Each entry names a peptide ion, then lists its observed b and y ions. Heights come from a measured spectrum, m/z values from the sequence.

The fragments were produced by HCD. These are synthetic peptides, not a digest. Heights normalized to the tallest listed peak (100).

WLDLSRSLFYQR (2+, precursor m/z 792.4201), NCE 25
585.325|100 "y9 2+",
175.119|17 "y1",
771.415|14 "b6",
1409.721|14 "b11",
642.838|11 "y10 2+",
813.425|10 "y6",
1118.599|6 "b9",
1281.663|6 "b10",
300.171|4 "b2",
415.198|3 "b3",
466.241|3 "y3",
528.783|3 "y8 2+",
699.380|3 "y11 2+",
705.364|3 "b11 2+",
726.393|3 "y5",
971.531|3 "b8",
303.178|2 "y2",
528.282|2 "b4",
613.309|2 "y4",
858.447|2 "b7"

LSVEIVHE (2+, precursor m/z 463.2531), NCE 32
285.119|100 "y2",
812.415|37 "y7",
626.314|34 "y5",
384.188|31 "y3",
201.123|29 "b2",
725.383|28 "y6",
497.272|19 "y4",
429.234|16 "b4",
363.195|3 "y6 2+",
300.192|1 "b3"

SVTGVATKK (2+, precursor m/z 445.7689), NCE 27
704.430|100 "y7",
187.108|32 "b2",
352.719|29 "y7 2+",
603.382|22 "y6",
447.293|9 "y4",
288.155|5 "b3",
546.361|4 "y5",
147.113|3 "y1",
402.253|3 "y8 2+",
275.208|2 "y2",
345.177|2 "b4",
376.255|2 "y3"

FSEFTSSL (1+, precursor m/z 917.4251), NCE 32
364.150|100 "b3",
235.108|46 "b2",
219.134|26 "y2",
511.219|17 "b4",
306.166|13 "y3",
612.266|12 "b5",
407.214|11 "y4",
554.282|5 "y5",
786.330|4 "b7"

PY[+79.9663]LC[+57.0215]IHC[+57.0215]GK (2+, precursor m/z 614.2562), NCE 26
364.165|100 "y3",
341.090|91 "b2",
887.423|70 "y7",
501.224|66 "y4",
864.347|55 "b6",
512.693|48 "b7 2+",
774.339|48 "y6",
454.174|41 "b3",
727.288|39 "b5",
541.203|37 "b8 2+",
565.730|34 "y8 2+",
204.134|30 "y2",
1130.452|23 "y8",
432.677|19 "b6 2+",
1024.378|18 "b7",
147.113|11 "y1",
1081.400|5 "b8"